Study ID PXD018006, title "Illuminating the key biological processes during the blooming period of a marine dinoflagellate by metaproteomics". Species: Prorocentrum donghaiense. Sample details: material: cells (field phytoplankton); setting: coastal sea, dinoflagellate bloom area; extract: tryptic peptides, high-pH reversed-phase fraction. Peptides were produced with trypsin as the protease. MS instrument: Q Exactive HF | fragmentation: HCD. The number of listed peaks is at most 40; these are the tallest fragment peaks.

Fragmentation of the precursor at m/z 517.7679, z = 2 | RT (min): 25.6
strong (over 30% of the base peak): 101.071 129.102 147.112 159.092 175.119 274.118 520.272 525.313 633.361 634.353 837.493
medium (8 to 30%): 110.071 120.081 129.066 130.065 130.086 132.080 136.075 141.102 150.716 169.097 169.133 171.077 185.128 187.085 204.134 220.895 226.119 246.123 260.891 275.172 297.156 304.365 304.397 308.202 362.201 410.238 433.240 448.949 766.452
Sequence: GASWISASAGK (almost certain)
Mods: none
Molecular formula: C45H71N13O15
Calculated monoisotopic mass: 1033.5193 Da
Share of listed intensity explained: 45%
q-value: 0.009
From protein: Sel1 repeat family protein (PCOR1329_LOCUS83829, A0ABN9Y9N2)
Location: 25-35
Neutral mass: 1033.521 Da
Stretches of unproven order: G1-A2, S3-W4
Annotation: 147.11: y(1) | 204.13: y(2) | 275.17: y(3) | 362.20: y(4) | 433.24: y(5) | 520.27: y(6) | 633.36: y(7) | 129.07: b(2) | 129.10: y(1)-H2O | 130.09: y(1)-NH3 | 101.07: a(2) | 159.09: imm. W